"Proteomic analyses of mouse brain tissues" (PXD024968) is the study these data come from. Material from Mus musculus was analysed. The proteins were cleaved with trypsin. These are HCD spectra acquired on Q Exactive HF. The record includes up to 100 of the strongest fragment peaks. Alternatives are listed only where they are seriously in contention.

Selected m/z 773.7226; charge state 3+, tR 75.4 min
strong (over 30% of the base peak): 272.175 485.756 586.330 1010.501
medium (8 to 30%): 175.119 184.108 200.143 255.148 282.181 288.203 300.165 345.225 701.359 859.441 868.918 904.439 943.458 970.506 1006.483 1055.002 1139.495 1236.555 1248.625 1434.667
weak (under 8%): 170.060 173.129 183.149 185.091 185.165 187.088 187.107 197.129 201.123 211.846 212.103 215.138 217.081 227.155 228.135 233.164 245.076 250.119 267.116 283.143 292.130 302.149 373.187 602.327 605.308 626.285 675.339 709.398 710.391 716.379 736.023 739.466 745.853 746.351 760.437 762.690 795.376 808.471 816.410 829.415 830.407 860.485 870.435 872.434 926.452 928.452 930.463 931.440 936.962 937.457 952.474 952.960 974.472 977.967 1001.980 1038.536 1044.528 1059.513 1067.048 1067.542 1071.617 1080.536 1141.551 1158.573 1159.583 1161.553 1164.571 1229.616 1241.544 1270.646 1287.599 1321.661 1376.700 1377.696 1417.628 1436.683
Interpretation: WLFETRPLDAFNQDPSQVR - near certain, 99%
PTMs: none | Bond coverage: 11 of 18 | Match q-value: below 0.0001 | Protein match: Xin actin-binding repeat-containing protein 1 (Xirp1, O70373) | Protein's organism: Mus musculus | Measured neutral mass: 2318.146 Da
Identified fragments: y1+ (175.119), y5+ (586.330), y6+ (701.359), y7+ (829.415), y8+ (943.458), y10+ (1161.553), y15++ (872.434), y16++ (936.962), y17++ (1010.501), y18++ (1067.048), b2+ (300.165), b9+ (1158.573), b10+ (1229.616), b11+ (1376.700), y16-NH3++ (928.452), y17-NH3++ (1001.980), b6-NH3+ (816.410), b9-NH3+ (1141.551), a2+ (272.175), y16++ isotope (937.457), y18++ isotope (1067.542), b9+ isotope (1159.583), b11+ isotope (1377.696)